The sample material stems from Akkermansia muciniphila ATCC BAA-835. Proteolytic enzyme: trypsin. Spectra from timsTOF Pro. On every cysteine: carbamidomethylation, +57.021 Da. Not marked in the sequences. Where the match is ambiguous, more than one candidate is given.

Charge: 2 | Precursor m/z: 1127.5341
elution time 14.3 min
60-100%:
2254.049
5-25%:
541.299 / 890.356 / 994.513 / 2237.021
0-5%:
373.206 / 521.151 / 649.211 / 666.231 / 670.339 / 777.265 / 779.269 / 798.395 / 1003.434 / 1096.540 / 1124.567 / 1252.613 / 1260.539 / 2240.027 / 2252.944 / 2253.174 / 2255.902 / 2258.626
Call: M(+15.99)DEEQQIIQEPVQEPAPEK
Reliability: 0.90
PTMs: oxidation on M1 | Elemental formula: C95H152N24O37S | Monoisotopic mass: 2253.0471 Da | Error: +2.9 ppm | Intensity explained: 84% | Bond coverage: 10 of 18 | Protein match: DUF4870 domain-containing protein (Amuc_2134, B2UPR5) | Position in protein: 1-19 | Organism: Akkermansia muciniphila | Order not fixed by the main ion series: M1-E4, Q9-E10, P11-V12, P15-A16, P17-K19
Annotation:
ion	m/z
y3	373.206
b4	521.151
y5	541.299
b5	649.211
y6	670.339
b6	777.265
y7	798.395
b7	890.356
y9	994.513
b8	1003.434
b10	1260.539
parent	2254.049